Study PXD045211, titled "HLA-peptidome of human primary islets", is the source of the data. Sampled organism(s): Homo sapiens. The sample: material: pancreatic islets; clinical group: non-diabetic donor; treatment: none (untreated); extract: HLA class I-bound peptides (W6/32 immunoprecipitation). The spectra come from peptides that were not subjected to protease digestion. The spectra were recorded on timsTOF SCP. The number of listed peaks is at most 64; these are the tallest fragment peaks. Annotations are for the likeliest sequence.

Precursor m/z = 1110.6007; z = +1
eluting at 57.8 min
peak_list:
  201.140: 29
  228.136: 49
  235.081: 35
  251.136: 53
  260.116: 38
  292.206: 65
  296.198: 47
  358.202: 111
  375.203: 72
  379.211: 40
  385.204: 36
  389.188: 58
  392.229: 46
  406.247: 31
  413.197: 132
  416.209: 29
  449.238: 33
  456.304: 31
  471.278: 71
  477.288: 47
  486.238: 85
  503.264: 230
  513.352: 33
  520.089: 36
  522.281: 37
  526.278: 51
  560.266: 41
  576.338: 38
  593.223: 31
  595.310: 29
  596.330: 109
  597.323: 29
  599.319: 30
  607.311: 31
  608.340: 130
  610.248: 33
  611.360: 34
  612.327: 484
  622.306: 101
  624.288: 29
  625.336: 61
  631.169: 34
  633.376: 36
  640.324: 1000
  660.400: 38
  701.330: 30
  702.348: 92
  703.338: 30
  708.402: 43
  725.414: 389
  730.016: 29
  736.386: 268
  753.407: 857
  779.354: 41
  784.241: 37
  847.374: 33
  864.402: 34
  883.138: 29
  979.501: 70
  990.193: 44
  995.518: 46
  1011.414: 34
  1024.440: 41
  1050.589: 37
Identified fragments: 228.136 = b2 | 358.202 = y3 | 375.203 = b3 | 379.211 = int(QHL) | 413.197 = int(FQH) | 471.278 = y4 | 486.238 = b4-NH3 | 503.264 = b4 | 526.278 = int(LFQH) | 608.340 = y5 | 612.327 = a5 | 622.306 = b5-H2O | 640.324 = b5 | 725.414 = a6 | 736.386 = y6 | 753.407 = b6 | 979.501 = b8
ID: NLFQHLPEL, probability 99%
Molecular formula: C52H79N13O14; Monoisotopic mass: 1109.5869 Da; Precursor error: +5.8 ppm; Matched intensity: 69%; Bonds covered: 6 of 8; Species: Homo sapiens